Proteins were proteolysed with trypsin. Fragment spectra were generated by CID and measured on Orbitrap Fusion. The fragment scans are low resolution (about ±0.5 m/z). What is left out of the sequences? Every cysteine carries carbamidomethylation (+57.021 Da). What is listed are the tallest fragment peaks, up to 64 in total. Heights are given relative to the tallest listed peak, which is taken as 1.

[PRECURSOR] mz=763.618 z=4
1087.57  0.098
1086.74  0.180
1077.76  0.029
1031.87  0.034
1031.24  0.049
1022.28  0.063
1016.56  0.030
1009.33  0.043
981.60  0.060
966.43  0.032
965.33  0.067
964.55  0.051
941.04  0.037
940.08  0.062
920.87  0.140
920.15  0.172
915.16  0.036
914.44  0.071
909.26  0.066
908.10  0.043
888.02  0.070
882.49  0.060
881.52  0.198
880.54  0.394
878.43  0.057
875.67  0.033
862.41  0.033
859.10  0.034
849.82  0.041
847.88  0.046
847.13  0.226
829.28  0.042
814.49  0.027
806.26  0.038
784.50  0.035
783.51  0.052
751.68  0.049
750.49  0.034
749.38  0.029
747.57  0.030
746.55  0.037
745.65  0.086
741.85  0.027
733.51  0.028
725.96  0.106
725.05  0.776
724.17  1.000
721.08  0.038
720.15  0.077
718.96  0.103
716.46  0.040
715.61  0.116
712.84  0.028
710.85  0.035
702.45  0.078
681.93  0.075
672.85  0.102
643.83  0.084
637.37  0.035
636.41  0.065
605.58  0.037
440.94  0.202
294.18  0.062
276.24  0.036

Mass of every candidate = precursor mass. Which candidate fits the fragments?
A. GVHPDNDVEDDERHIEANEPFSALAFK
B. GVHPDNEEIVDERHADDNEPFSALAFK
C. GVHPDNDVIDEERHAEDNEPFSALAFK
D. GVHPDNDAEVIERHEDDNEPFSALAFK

B, peptide GVHPDNEEIVDERHADDNEPFSALAFK.

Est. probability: 99%
Ions assigned: y8++ at 440.94, y6 at 636.41, y6 M+1 at 637.37, b17+++ at 643.83, y13++ at 712.84, b13++ at 745.65, b7 at 749.38, y7 at 783.51, b14++ at 814.49, b8 at 878.43, y8 at 880.54, y8 M+1 at 881.52, y24+++ or b25+++ at 920.15, y17++ at 981.60, b19++ at 1086.74